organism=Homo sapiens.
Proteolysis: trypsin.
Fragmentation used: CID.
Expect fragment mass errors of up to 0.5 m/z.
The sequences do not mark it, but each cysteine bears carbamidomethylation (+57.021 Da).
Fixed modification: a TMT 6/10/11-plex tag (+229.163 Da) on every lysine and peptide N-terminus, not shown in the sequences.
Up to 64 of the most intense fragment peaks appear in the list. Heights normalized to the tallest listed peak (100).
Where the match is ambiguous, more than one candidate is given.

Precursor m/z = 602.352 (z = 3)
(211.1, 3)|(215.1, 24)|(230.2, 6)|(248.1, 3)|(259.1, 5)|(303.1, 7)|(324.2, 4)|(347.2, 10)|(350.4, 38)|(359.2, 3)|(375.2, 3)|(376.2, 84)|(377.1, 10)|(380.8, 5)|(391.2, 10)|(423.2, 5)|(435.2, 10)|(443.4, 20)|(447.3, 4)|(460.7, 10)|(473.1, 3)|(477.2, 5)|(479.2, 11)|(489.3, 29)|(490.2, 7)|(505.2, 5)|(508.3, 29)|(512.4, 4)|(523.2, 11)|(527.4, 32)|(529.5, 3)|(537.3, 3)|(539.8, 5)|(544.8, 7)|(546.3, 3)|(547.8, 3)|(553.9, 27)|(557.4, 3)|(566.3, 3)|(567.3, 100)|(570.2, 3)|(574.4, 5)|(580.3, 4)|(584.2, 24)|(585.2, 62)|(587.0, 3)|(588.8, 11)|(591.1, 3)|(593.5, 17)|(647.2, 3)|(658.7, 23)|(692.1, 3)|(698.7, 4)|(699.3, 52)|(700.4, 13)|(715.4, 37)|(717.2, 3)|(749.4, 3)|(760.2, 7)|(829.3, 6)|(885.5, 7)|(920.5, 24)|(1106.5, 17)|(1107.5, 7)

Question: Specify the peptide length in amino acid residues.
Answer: 11 residues long.

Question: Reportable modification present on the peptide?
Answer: No reportable modification.

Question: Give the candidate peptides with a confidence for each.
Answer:
#1 TTSQLCWPLLK | high

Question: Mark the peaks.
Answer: 376.2 -> y1 +K | 489.3 -> y2 +L | 699.3 -> y4 +PL | 350.4 -> y4^2 | 885.5 -> y5 +W | 443.4 -> y5^2 | 523.2 -> y6^2 +C | 647.2 -> b4 | 760.2 -> b5 +L | 380.8 -> b5^2 | 920.5 -> b6 +C | 460.7 -> b6^2 | 1106.5 -> b7 +W | 553.9 -> b7^2 | 658.7 -> b9^2 +PL | 715.4 -> b10^2 +L | 359.2 -> y1-17 | 593.5 -> b8-18^2 | 303.1 -> a1 | 377.1 -> y1 13C | 490.2 -> y2 13C | 700.4 -> y4 13C | 1107.5 -> b7 13C

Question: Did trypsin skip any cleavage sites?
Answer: The peptide contains none.

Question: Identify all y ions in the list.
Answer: y1, y2, y4, y5 and y6.